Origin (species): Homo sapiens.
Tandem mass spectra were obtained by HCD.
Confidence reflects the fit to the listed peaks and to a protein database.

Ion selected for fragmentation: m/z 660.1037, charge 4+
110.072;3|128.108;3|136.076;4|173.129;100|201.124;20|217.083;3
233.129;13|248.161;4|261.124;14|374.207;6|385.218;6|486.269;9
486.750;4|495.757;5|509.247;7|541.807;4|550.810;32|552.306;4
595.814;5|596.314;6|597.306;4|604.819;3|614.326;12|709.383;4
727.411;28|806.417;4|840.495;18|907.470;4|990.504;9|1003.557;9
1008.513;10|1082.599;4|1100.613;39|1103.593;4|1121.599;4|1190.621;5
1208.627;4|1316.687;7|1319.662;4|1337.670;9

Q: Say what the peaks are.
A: 248.161 (y2 +TK); 385.218 (y3 +H); 486.269 (y4 +T); 614.326 (y5 +Q); 727.411 (y6 +I); 840.495 (y7 +I); 1003.557 (y8 +Y); 1100.613 (y9 +P); 550.810 (y9^2); 1316.687 (y11 +SE); 1190.621 (y21^2); 201.124 (b2 +SL); 806.417 (b8); 907.470 (b9 +T); 1208.627 (b12 +VTT); 604.819 (b12^2); 596.314 (y5-18); 597.306 (y5-17); 1082.599 (y9-18); 541.807 (y9-18^2); 595.814 (b12-18^2); 173.129 (a2); 217.083 (internal SE); 233.129 (internal PY-28); 261.124 (internal PY); 374.207 (internal PYI); 110.072 (Imm-H); 136.076 (Imm-Y)

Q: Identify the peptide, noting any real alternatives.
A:
  SLGNSLHPTVTTISEPYIIQTHTK 0.98

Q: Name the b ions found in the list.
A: b2, b8, b9 and b12.